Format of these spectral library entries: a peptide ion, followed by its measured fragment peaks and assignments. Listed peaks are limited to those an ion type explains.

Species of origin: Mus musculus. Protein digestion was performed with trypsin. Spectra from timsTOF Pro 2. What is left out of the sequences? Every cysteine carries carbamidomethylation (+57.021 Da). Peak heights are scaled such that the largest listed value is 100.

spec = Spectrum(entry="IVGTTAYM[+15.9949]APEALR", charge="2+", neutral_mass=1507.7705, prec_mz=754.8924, masses=[585.334,966.469,1296.628,1037.506,803.406,1233.629,1139.557,656.377,1232.630,1138.560,973.513,853.400,382.141,948.465,648.806,270.189,560.771,483.191,639.813,1175.599], heights=[100,81,74,73,68,39,38,37,34,32,21,19,16,14,13,13,13,12,11,11], ion=["y5","y8","y12","y9","y7","y12-64 isotope","y10 isotope","y6","y12-64","y10","y9-64","b8","int(AYM[+15.9949])","y8-18","y12^2","y2-18","y10-18^2","int(TAYM[+15.9949])","y12-18^2","y11-64"])
Assignment confidence: almost certain